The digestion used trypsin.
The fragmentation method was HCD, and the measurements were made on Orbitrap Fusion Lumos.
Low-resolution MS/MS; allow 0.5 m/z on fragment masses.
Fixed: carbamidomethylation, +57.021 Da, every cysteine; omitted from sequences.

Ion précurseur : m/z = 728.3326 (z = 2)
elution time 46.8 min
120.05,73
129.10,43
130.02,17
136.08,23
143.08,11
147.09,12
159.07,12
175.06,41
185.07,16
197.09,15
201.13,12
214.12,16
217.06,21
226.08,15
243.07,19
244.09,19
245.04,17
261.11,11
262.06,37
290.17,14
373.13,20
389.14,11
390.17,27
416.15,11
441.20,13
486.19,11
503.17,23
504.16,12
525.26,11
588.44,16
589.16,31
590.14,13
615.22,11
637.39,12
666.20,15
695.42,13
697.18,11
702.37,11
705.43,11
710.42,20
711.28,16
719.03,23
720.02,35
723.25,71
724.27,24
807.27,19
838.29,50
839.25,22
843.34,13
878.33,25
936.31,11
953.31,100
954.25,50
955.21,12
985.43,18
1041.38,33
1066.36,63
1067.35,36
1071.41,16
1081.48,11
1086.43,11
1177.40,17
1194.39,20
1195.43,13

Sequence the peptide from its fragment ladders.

Converting the precursor at m/z 728.3326 (2+) to neutral mass gives 1454.651 Da.

y series from the C-terminal end, starting value H2O + H+ (19.018):
y1 175.06: +156.04 = R
y2 290.17: +115.11 = D
y3 389.14: +98.97 = V
y5 666.20: +277.06 = a mass that would fit N + Y
y6 723.25: +57.05 = G
y7 838.29: +115.04 = D
y8 953.31: +115.02 = D
y9 1066.36: +113.05 = L/I
y10 1194.39: +128.03 = K/Q
What remains between the final y ion and the whole peptide (MH+)? 261.27 = a mass that would fit C(+57.02) + T, or F + N, or M(+15.99) + N

b ladder as read from the N-terminus, with a proton (1.007) as the base:
b2 262.06: +261.05 = a mass that would fit C(+57.02) + T, or F + N, or M(+15.99) + N
b3 390.17: +128.11 = K/Q

The steps fix <261.05>(K/Q)LDDG<277.06>VDR, where a mass stands for residues that they leave open. Mass does not tell L from I, so L stands for either.

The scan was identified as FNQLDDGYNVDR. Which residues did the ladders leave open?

261.05 Da is FN, whose residues add up to 261.111.
277.06 Da is YN, whose residues add up to 277.106.
Total: 1454.643 Da calculated, 1454.651 Da from the precursor.

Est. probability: 0.99
Peak annotations: [(953.31, "y8"), (723.25, "y6"), (1066.36, "y9"), (954.25, "y8 isotope"), (838.29, "y7"), (175.06, "y1"), (262.06, "b2"), (390.17, "b3"), (724.27, "y6 isotope"), (136.08, "immonium Y"), (503.17, "y4 or b4"), (839.25, "y7 isotope"), (373.13, "b3-NH3"), (1194.39, "y10"), (1177.40, "y10-NH3"), (666.20, "y5"), (290.17, "y2"), (1195.43, "y10 isotope"), (486.19, "b4-NH3 or y4-NH3"), (389.14, "y3"), (936.31, "b8-NH3 or y8-NH3")]